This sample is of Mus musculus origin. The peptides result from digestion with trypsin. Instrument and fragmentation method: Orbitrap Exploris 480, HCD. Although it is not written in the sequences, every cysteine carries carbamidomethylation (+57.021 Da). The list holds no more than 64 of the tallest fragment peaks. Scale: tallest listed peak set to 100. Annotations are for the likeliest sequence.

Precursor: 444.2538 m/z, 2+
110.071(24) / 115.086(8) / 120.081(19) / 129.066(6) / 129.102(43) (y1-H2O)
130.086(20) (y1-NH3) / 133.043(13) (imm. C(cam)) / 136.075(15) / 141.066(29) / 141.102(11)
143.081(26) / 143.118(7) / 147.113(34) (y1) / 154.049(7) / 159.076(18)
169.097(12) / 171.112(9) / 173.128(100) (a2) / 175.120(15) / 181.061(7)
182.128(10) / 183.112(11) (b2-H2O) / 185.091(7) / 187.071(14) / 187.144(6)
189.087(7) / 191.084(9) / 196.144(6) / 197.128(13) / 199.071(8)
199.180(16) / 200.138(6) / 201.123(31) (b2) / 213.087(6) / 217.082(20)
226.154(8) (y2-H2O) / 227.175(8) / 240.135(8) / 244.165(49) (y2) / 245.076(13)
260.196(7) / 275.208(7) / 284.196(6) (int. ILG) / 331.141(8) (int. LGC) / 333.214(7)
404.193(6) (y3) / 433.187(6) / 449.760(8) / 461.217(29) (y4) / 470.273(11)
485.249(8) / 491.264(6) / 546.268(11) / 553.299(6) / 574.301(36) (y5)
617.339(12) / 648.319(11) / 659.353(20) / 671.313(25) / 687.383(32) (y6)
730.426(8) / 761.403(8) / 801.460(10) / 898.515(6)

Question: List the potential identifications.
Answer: SIILGCPK [0.99]
Likely co-fragmented peptide: ADEDPALFHSVK (3+), giving b2 (187.071), y3 (333.214), y4 (470.273), y5 (617.339), y6 (730.426), y7 (801.460), y8 (898.515)